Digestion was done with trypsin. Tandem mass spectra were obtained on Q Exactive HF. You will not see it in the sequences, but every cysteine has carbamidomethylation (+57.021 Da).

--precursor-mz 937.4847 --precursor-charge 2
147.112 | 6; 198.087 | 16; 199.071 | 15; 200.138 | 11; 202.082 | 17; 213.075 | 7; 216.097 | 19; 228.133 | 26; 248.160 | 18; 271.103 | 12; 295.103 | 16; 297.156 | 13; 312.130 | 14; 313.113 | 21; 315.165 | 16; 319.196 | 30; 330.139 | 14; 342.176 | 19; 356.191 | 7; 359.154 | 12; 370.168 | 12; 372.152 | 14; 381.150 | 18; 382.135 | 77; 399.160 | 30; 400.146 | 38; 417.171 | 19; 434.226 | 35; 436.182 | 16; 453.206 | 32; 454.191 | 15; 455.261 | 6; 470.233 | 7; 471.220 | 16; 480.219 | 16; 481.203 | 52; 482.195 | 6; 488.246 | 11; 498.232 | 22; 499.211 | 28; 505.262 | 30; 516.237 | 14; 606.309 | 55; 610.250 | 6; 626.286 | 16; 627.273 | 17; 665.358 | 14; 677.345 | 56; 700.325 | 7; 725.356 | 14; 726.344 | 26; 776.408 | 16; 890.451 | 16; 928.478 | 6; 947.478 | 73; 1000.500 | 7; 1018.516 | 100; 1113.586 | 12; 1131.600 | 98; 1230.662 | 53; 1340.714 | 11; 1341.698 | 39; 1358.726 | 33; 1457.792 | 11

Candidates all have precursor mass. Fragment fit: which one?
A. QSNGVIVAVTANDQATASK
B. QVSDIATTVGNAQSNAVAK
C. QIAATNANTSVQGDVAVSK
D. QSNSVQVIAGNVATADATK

Select D (QSNSVQVIAGNVATADATK).

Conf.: 99%
Interpreted peaks: 147.112 = y(1); 198.087 = b(2)-H2O; 199.071 = b(2)-NH3; 200.138 = int(VQ-CO); 202.082 = int(SN); 216.097 = b(2); 228.133 = int(VQ); 248.160 = y(2); 297.156 = int(SVQ-H2O); 312.130 = b(3)-H2O; 313.113 = b(3)-NH3; 315.165 = int(SVQ); 319.196 = y(3); 330.139 = b(3); 342.176 = int(AGNV); 356.191 = int(IAGN); 359.154 = int(ATAD); 399.160 = b(4)-H2O; 400.146 = b(4)-NH3; 417.171 = b(4); 434.226 = y(4); 488.246 = a(5); 498.232 = b(5)-H2O; 499.211 = b(5)-NH3; 505.262 = y(5); 516.237 = b(5); 606.309 = y(6); 626.286 = b(6)-H2O; 627.273 = b(6)-NH3; 677.345 = y(7); 725.356 = b(7)-H2O; 726.344 = b(7)-NH3; 776.408 = y(8); 890.451 = y(9); 928.478 = parent-H2O²⁺; 947.478 = y(10); 1000.500 = y(11)-H2O; 1018.516 = y(11); 1113.586 = y(12)-H2O; 1131.600 = y(12); 1230.662 = y(13); 1340.714 = y(14)-H2O; 1341.698 = y(14)-NH3; 1358.726 = y(14); 1457.792 = y(15)